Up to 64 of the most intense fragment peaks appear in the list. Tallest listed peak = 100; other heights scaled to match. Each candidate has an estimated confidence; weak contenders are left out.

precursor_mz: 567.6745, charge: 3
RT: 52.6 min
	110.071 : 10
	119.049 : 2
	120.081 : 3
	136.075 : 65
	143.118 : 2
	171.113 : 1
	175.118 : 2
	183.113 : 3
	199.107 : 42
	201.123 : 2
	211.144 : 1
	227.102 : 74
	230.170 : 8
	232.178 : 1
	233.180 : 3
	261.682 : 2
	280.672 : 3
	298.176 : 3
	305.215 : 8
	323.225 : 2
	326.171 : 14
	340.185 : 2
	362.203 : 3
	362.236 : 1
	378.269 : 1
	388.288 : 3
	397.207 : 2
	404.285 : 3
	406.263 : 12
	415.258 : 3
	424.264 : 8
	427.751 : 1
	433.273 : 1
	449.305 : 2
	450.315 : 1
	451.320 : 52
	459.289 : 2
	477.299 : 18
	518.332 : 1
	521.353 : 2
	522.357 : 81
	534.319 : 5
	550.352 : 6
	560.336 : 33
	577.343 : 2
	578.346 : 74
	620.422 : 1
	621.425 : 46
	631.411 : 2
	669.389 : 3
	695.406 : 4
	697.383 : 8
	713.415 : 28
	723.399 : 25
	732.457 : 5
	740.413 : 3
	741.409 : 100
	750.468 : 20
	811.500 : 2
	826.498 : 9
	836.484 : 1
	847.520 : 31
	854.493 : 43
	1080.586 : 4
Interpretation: [TMTpro]-TATYLPEVAK[TMTpro]
ID confidence: very high
PTMs: a TMTpro tag on the N-terminus and a TMTpro tag on K10 | Calculated mass: 1700.0006 Da | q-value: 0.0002 | Residues the ladder does not order: none
Fragment annotation:
741.409,b4+
522.357,y2+
227.102,int. PE
578.346,b3+
136.075,Y immonium
451.320,y1+
621.425,y3+
854.493,b5+
199.107,int. PE-CO
560.336,b3-H2O+
847.520,y5+
713.415,a4+
723.399,b4-H2O+
750.468,y4+
477.299,b2+
326.171,int. PEV
406.263,b1+
826.498,a5+
305.215,tag ion
424.264,y5++
550.352,a3+
732.457,y4-H2O+
1080.586,b7+
415.258,y5-H2O++
397.207,int. PEVA
143.118,int. VA-CO
449.305,a2+
459.289,b2-H2O+
340.185,int. LPE
261.682,y2++
211.144,int. LP
378.269,a1+
836.484,b5-H2O+
171.113,int. VA

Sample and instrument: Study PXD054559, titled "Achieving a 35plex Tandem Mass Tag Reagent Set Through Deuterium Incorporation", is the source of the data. Organism(s): Homo sapiens. Recorded for this sample: material: cells. Cleaved with trypsin. Frag. method: HCD.